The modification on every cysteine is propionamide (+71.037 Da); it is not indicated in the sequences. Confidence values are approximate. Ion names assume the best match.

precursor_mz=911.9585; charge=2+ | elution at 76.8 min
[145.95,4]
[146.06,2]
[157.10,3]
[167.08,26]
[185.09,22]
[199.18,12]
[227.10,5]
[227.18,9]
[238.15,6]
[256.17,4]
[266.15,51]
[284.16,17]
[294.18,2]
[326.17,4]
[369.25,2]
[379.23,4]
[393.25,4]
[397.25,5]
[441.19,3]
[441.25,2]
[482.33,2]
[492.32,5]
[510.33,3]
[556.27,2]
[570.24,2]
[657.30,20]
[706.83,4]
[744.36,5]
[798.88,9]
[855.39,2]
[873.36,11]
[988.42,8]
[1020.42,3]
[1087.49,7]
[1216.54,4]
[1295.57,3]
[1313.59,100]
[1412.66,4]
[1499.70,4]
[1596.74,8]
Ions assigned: 157.10 = int(PS-CO); 167.08 = int(PS-H2O); 185.09 = int(PS); 199.18 = a(2); 227.10 = int(PE); 227.18 = b(2); 266.15 = int(PSV-H2O); 284.16 = int(PSV); 294.18 = y(2); 326.17 = int(VPE); 393.25 = b(4)-H2O; 397.25 = int(LPSV); 441.25 = y(3); 482.33 = a(5); 492.32 = b(5)-H2O; 510.33 = b(5); 556.27 = y(4); 570.24 = int(PEVDE); 657.30 = y(11)++; 706.83 = y(12)++; 744.36 = y(6); 798.88 = y(14)++; 855.39 = y(7)-H2O; 988.42 = y(8); 1087.49 = y(9); 1216.54 = y(10); 1295.57 = y(11)-H2O; 1313.59 = y(11); 1412.66 = y(12); 1499.70 = y(13); 1596.74 = y(14)
Possible identities:
1) ILPSVPEVDESTDFFK 0.99
Mods: none; Molecular formula: C84H127N17O28; Theoretical neutral mass: 1821.9036 Da; Error: -0.7 ppm; Share of listed intensity explained: 90%; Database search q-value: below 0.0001; Organism: Bos taurus; Residues the ladder does not order: D9-E10, S11-T12, F15-K16

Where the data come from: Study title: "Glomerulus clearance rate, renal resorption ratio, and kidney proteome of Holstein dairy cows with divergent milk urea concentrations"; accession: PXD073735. This one is from Bos taurus. Sample conditions: strain: German Holstein; material: kidney cortex and medulla; medium: total mixed ration, 15% crude protein. The sample was digested using trypsin. Acquired on Q Exactive HF.